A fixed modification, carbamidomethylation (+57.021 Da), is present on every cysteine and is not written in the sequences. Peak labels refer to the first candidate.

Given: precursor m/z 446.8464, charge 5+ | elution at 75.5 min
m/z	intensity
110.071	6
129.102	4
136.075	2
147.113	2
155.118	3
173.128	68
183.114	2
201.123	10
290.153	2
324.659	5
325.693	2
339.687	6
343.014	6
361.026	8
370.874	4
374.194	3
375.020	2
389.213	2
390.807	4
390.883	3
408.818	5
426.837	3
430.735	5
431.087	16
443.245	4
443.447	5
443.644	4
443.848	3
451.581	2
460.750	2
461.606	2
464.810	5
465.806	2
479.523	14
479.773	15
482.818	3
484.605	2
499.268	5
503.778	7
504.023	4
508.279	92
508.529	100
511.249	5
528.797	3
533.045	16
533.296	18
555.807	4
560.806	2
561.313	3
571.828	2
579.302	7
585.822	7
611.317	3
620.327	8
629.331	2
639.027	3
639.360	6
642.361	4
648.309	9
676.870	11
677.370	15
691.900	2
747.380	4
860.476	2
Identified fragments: 110.071: Imm-H | 129.102: y1-H2O | 136.075: Imm-Y | 147.113: y1 | 173.128: a2 | 183.114: b2-H2O | 201.123: b2 | 324.659: y5^2 | 370.874: y9^3 | 374.194: y6^2 | 430.735: y7^2 | 443.245: prec-H2O^5 | 443.447: prec-NH3^5 | 443.644: prec-NH3^5+i | 443.848: prec-NH3^5+2i | 451.581: y11^3 | 484.605: y12^3 | 499.268: y8^2 | 511.249: y4 | 555.807: y9^2 | 560.806: b10^2 | 611.317: y10-H2O^2 | 620.327: y10^2 | 639.027: y16^3 | 639.360: y16^3+i | 642.361: b6 | 648.309: y5 | 676.870: y11^2 | 677.370: y17^3 | 747.380: y6
Hits:
#1 TVDGIRHVIEIHIVHYNSK, probability 0.99
Elemental formula: C100H160N30O28
Theoretical neutral mass: 2229.2018 Da
Precursor error: -2.8 ppm
Bond coverage: 13 of 18
Protein's organism: Homo sapiens

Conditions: The sample material stems from Homo sapiens. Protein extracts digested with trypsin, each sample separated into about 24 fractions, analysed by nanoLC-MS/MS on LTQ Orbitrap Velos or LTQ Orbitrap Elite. Note that fragmentation was by HCD.